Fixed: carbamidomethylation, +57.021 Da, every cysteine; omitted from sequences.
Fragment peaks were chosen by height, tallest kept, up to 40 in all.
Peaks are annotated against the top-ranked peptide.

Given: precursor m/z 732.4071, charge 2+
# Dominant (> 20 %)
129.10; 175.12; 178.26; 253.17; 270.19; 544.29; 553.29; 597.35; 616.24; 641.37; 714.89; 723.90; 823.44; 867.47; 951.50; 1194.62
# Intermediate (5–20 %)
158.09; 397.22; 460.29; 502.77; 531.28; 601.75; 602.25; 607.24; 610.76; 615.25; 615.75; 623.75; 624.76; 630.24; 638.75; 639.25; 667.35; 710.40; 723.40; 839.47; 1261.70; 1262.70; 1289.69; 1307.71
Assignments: 175.12: y1+ +R | 460.29: y4+ +TLA | 597.35: y5+ +H | 823.44: y7+ +PE | 951.50: y8+ +Q | 1194.62: y11+ +GSV | 270.19: b2+ +LR | 641.37: b6+ | 867.47: b8+ +PE | 502.77: b9++ +H | 553.29: b10++ +T | 1289.69: b12+ +LA | 158.09: y1-NH3+ | 667.35: y12-NH3++ | 253.17: b2-NH3+ | 397.22: b4-NH3+ | 544.29: b10-H2O++ | 839.47: a8+ | 1261.70: a12+ | 723.40: precursor-H2O++ | 723.90: precursor-NH3++ | 1262.70: a12+ 13C
Best match: LRGSVQPEHTLAR (99%)
Chemical formula: C62H106N22O19 | Theoretical neutral mass: 1462.8005 Da | Error: -0.6 ppm | Matched intensity: 68% | Observed mass: 1462.800 Da | Stretches of unproven order: L1-R2, G3-V5, P7-E8, L11-A12

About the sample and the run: The digest was prepared with trypsin. Acquisition details: instrument Orbitrap Fusion Lumos, fragmentation HCD.